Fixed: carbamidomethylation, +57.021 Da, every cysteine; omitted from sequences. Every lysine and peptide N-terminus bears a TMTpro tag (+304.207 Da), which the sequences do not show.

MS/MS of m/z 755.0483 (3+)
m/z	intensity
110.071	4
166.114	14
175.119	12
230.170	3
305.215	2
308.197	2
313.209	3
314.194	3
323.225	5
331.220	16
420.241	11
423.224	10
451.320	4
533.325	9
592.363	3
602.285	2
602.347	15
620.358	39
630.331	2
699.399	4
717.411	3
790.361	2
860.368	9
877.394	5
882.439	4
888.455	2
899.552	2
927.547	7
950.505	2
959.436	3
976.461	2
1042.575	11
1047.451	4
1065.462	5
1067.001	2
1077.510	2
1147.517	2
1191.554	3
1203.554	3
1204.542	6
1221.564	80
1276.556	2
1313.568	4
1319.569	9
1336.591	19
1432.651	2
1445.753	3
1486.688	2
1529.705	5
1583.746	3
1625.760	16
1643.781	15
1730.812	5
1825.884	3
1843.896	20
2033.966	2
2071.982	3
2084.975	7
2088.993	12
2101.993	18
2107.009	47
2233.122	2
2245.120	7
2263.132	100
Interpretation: DLSPPLN(deam)GSTVSCSPDRR (confidence 0.99)
Calculated monoisotopic mass: 2262.1235 Da | Mass error: -0.2 ppm | Bond coverage: 13 of 17 | Stretches of unproven order: P5-L6, G8-S9, S14-D16
Interpreted peaks: 175.119 y1; 331.220 y2; 166.114 y2++; 630.331 y5; 790.361 y6; 877.394 y7; 976.461 y8; 1077.510 y9; 1221.564 y11; 1336.591 y12; 1643.781 y15; 1730.812 y16; 1843.896 y17; 420.241 b1; 533.325 b2; 620.358 b3; 717.411 b4; 927.547 b6; 1042.575 b7; 313.209 y2-H2O; 314.194 y2-NH3; 860.368 y7-NH3; 959.436 y8-NH3; 1147.517 y10-NH3; 1203.554 y11-H2O; 1204.542 y11-NH3; 602.285 y11-H2O++; 1319.569 y12-NH3; 1432.651 y13-NH3; 1529.705 y14-NH3; 1625.760 y15-H2O; 1825.884 y17-H2O; 602.347 b3-H2O; 699.399 b4-H2O; 2071.982 b17-NH3; 592.363 a3; 899.552 a6; 2263.132 prec; 308.197 internal-PPL; 423.224 internal-PPLN(deam); 305.215 cleaved tag

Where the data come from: This one is from Rattus norvegicus. Recorded for this sample: material: hippocampus; time: young adult (8 weeks old at start); tmt mix: ethanol gavage and water gavage rats; fraction: 18. The proteins underwent trypsin digestion. These spectra were measured on Q Exactive HF.